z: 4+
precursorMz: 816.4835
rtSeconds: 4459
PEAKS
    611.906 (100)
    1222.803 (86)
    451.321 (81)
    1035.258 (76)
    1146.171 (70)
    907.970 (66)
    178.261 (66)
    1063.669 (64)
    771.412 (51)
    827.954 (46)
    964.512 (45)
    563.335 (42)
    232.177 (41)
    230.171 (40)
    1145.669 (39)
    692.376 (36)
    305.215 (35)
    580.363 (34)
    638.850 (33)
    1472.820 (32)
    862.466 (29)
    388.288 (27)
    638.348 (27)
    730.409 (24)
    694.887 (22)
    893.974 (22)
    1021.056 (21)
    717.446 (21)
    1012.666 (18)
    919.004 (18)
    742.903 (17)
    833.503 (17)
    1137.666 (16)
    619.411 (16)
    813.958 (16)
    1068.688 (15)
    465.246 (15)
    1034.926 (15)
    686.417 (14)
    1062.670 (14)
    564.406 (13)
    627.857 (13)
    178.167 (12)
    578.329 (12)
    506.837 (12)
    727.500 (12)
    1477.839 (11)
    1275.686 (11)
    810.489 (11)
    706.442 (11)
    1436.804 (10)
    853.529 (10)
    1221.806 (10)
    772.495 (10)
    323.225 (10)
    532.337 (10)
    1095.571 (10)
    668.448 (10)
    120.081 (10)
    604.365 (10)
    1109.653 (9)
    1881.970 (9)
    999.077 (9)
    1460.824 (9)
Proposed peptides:
- (+304.21)-C(+57.02)IK(+304.21)DEETGLC(+57.02)LLPLK(+304.21)EK(+304.21) - 90%
Molecular formula: C120[13C]28H252N26[15N]8O41S2; Calculated mass: 3261.8823 Da; Matched intensity: 44%; Cleavages seen: 14 of 16; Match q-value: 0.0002; Protein match: Desmoplakin (Dsp, E9Q557); Organism: Mus musculus
Assigned peaks: 305.215 = whole tag | 451.321 = y1 | 465.246 = b1 | 506.837 = y3^2 | 563.335 = b4^2 | 578.329 = b2 | 580.363 = y2 | 611.906 = y5^2 | 627.857 = b5^2 | 668.448 = y6^2 | 692.376 = b6^2 | 742.903 = b7^2 | 771.412 = b8^2 | 772.495 = int. PLK(+304.21)E | 827.954 = b9^2 | 907.970 = b10^2 | 964.512 = b11^2 | 1012.666 = y3 | 1021.056 = b12^2 | 1222.803 = y5

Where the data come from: The origin of the sample is Mus musculus. Recorded for this sample: material: heart. The digest was prepared with trypsin. Instrument = Orbitrap Fusion Lumos; fragmentation = HCD.